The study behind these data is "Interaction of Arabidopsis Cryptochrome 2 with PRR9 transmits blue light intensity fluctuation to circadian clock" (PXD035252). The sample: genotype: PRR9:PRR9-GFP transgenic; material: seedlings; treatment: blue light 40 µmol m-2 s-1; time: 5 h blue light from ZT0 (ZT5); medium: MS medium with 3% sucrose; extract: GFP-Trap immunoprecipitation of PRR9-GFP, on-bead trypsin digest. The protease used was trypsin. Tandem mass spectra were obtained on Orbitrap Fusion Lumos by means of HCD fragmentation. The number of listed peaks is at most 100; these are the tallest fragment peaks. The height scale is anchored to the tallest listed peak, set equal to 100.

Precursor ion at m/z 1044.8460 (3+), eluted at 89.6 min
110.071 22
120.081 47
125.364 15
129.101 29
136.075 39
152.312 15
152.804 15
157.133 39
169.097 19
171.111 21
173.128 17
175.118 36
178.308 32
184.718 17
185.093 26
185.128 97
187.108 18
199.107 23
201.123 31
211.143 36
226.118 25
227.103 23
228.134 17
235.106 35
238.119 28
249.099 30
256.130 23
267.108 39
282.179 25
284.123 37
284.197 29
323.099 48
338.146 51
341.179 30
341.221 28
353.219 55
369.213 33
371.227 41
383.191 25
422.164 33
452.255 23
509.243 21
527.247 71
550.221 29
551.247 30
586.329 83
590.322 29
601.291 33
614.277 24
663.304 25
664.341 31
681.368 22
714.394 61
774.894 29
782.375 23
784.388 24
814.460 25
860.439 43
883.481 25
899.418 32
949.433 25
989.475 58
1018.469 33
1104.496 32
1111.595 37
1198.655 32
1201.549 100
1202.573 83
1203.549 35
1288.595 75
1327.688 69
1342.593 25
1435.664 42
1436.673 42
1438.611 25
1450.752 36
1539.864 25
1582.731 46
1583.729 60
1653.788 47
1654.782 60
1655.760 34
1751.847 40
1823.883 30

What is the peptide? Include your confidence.
AIVSLSPAGSVDPDAVAFFSPDEGGSYLHAR
How sure: very strong, 99%

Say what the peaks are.
110.071 is imm H, 120.081 is imm F, 136.075 is imm Y, 157.133 is a2, 175.118 is y1, 185.128 is b2, 226.118 is internal PAG, 238.119 is internal SPA-H2O, 256.130 is internal SPA, 284.123 is internal PDA, 284.197 is b3, 353.219 is b4-H2O, 369.213 is internal LSPA, 371.227 is b4, 383.191 is internal PDAV, 527.247 is internal PAGSVD, 601.291 is y11^2, 860.439 is y8, 883.481 is b10, 989.475 is y9, 1018.469 is y19^2, 1104.496 is y10, 1201.549 is y11, 1288.595 is y12, 1435.664 is y13, 1436.673 is y13+i, 1582.731 is y14, 1583.729 is y14+i, 1653.788 is y15, 1654.782 is y15+i, 1823.883 is y17

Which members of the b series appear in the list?
b2, b3, b4 and b10.